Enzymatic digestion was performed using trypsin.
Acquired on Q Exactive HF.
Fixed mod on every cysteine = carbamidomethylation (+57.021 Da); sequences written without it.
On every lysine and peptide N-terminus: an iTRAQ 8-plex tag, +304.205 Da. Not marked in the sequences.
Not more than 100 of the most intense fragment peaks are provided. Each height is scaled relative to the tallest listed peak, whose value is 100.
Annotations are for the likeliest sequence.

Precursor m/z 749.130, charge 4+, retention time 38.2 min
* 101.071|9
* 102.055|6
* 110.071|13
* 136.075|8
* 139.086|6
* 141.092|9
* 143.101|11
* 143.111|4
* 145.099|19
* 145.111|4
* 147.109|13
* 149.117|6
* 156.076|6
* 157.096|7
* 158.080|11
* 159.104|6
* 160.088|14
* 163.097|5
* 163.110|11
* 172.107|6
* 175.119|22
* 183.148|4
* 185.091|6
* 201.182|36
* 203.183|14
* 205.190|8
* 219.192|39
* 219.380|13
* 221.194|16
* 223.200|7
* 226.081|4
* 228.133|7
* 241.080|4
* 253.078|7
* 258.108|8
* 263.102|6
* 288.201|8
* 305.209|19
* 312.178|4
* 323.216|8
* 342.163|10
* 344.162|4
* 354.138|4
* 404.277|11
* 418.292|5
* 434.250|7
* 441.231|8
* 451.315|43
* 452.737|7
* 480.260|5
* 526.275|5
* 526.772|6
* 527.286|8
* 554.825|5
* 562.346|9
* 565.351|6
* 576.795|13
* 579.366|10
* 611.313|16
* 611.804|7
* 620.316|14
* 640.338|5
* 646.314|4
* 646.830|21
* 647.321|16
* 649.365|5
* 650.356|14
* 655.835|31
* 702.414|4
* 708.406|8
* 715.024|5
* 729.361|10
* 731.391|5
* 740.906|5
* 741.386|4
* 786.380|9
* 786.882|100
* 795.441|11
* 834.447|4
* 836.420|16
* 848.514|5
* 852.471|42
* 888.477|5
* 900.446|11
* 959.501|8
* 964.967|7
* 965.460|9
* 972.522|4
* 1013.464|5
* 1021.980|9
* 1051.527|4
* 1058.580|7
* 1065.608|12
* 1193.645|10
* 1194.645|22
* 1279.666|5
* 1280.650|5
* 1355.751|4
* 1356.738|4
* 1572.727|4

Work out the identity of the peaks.
451.315 y1; 579.366 y2; 708.406 y3; 795.441 y4; 852.471 y5; 1194.645 y8; 452.737 b5^2; 1051.527 b6; 526.275 b6^2; 576.795 b7^2; 620.316 b8^2; 655.835 b9^2; 729.361 b10^2; 1572.727 b11; 786.882 b11^2; 836.420 b12^2; 900.446 b13^2; 964.967 b14^2; 1021.980 b15^2; 562.346 y2-17; 834.447 y5-18; 611.313 b8-18^2; 611.804 b8-17^2; 646.830 b9-18^2; 647.321 b9-17^2; 1013.464 b15-17^2; 157.096 internal VG; 228.133 internal VQ; 258.108 internal EQ; 263.102 internal FD; 101.071 Q immonium; 102.055 E immonium; 305.209 intact tag; 526.772 b6^2 13C; 965.460 b14^2 13C

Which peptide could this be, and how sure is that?
RGEEQFTSAFDVQENVGSEQK
How sure: almost certain, 99%